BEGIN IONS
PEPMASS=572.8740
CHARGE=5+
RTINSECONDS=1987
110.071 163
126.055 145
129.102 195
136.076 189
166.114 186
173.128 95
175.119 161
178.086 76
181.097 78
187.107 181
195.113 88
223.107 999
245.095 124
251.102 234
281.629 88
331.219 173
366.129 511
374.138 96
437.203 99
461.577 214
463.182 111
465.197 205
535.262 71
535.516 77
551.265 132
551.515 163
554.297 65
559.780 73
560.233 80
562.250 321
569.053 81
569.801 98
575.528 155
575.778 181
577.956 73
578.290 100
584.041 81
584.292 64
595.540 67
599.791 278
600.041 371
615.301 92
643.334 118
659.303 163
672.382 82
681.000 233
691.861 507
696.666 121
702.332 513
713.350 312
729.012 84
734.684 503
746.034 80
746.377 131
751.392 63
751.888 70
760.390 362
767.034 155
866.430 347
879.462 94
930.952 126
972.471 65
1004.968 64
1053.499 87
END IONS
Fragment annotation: 223.107 is a2, 702.332 is y17+++, 366.129 is b3, 691.861 is y11++, 734.684 is y18+++, 760.390 is y12++, 866.430 is y14++, 562.250 is b5, 251.102 is b2, 461.577 is y11+++, 465.197 is b4, 136.076 is Imm-Y, 166.114 is y2++, 331.219 is y2, 659.303 is b6, 110.071 is Imm-H, 175.119 is y1, 767.034 is y19+++, 930.952 is y15++, 245.095 is int. PM(+15.99), 643.334 is y10++, 578.290 is y14+++ isotope, 437.203 is a4, 569.801 is y9++, 374.138 is int. PM(+15.99)E, 195.113 is int. PP, 577.956 is y14+++, 751.888 is y12-H2O++ isotope, 751.392 is y12-H2O++
What it could be:
- SYDVPPPPM(+15.99)EPDHPFYSNISKDRR (confidence 99%)
Modifications: oxidation on M9 | Theoretical neutral mass: 2859.3286 Da | Precursor mass error: +1.7 ppm | Matched intensity: 62% | Bonds covered: 14 of 23 | Neutral mass: 2859.334 Da

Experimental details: The sample was obtained from Homo sapiens. Sample conditions: material: right atrium biopsy; clinical group: mitral valve regurgitation; fraction: 5. Proteins were proteolysed with trypsin. Instrument: Q Exactive, HCD.